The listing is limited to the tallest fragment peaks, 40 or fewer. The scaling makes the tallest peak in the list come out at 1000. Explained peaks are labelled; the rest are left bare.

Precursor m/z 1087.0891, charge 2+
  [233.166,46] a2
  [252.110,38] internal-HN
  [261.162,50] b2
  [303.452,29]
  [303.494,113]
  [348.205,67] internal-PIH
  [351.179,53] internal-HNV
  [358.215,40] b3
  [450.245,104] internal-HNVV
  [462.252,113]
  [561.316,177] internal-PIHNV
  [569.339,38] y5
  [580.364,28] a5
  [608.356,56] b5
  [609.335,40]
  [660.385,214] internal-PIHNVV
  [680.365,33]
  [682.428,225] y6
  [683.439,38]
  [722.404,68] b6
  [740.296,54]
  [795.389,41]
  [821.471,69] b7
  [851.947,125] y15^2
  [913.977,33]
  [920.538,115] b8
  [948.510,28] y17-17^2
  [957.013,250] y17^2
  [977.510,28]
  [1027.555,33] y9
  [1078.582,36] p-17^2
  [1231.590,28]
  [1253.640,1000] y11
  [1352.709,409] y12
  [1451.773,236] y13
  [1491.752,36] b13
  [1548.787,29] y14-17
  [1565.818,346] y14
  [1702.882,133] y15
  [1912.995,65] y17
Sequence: FIPIHNVVPEETDLPTPVR
Estimated confidence: 99%
Elemental formula: C100H157N25O29; Cleavages seen: 10 of 18; Organism: Drosophila melanogaster; Observed mass: 2172.164 Da; Residues the ladder does not order: F1-I2, P9-E10, E11-D13, P15-R19

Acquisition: The sample derives from Drosophila melanogaster. Sample conditions: material: cultured cells; medium: Schneider's Drosophila medium; time: 48 h. Cleavage enzyme: trypsin. The instrument was Q Exactive HF, and the fragmentation method was HCD.